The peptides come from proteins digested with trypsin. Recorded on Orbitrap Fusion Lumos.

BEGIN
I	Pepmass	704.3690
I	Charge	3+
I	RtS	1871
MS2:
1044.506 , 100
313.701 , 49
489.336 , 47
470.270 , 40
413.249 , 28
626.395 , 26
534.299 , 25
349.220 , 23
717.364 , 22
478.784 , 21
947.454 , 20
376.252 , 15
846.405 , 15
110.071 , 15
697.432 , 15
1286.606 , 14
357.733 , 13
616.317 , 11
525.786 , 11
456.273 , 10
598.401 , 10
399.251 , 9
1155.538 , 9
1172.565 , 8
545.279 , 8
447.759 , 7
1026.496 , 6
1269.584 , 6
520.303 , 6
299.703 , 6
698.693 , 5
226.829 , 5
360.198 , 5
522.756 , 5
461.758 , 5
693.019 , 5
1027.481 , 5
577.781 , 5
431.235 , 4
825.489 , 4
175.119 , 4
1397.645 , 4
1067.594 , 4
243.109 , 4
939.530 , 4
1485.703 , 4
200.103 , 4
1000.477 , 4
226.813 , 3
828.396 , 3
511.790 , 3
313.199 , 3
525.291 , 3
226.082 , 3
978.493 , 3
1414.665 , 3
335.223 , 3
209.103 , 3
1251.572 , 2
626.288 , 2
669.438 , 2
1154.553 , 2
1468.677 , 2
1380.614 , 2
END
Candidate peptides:
#1 (+304.21)-ALHAQNQPTETANAGQR | 99%
Backbone bonds with an ion: 15 of 16
Precursor neutral mass: 2110.085 Da
Order not fixed by the main ion series: G15-Q16
Assignments: 1044.506 is y10, 313.701 is b3^2, 489.336 is b2, 470.270 is b6^2, 413.249 is b5^2, 626.395 is b3, 534.299 is b7^2, 349.220 is b4^2, 717.364 is y7, 947.454 is y9, 376.252 is b1, 846.405 is y8, 110.071 is Imm-H, 697.432 is b4, 1286.606 is y12, 616.317 is y6, 525.786 is b7-NH3^2, 598.401 is a3, 1155.538 is y11-NH3, 1172.565 is y11, 545.279 is y5, 1026.496 is y10-H2O, 1269.584 is y12-NH3, 698.693 is precursor-NH3^3, 360.198 is y3, 522.756 is y10^2, 461.758 is b6-NH3^2, 1027.481 is y10-NH3, 577.781 is y11-H2O^2, 431.235 is y4, 825.489 is b5, 175.119 is y1, 1397.645 is y13-NH3, 1067.594 is b7, 243.109 is QN internal, 939.530 is b6, 1485.703 is y14, 200.103 is AQ internal, 828.396 is y8-H2O, 525.291 is b7-H2O^2, 1414.665 is y13, 209.103 is HA internal, 669.438 is a4, 1154.553 is y11-H2O, 1468.677 is y14-NH3